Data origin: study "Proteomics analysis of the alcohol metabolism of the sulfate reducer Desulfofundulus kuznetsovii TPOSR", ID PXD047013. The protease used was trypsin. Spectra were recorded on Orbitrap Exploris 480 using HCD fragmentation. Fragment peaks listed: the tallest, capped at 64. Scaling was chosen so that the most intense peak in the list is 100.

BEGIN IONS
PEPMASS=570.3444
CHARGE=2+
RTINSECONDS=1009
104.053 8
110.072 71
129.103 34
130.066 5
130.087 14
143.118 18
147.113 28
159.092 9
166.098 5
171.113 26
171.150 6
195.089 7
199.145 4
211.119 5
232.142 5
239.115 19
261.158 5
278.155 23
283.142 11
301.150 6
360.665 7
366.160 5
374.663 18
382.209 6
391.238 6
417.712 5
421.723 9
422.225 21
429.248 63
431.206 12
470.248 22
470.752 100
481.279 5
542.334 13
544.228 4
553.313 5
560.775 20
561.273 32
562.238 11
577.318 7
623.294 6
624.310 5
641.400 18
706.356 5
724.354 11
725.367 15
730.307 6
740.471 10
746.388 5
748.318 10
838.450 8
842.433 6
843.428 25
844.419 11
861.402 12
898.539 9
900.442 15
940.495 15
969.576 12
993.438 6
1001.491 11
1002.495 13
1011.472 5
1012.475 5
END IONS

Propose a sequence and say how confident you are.
VAAGTVVIPANK
Assignment confidence: secure
Alternatives: -

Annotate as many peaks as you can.
147.11 → y1 +K
261.16 → y2 +N
429.25 → y4 +PA
542.33 → y5 +I
641.40 → y6 +V
740.47 → y7 +V
898.54 → y9 +GT
969.58 → y10 +A
171.11 → b2 +VA
129.10 → y1-H2O
130.09 → y1-NH3
382.21 → b5-H2O
481.28 → b6-H2O
143.12 → a2
283.14 → internal PAN
301.15 → internal AAGT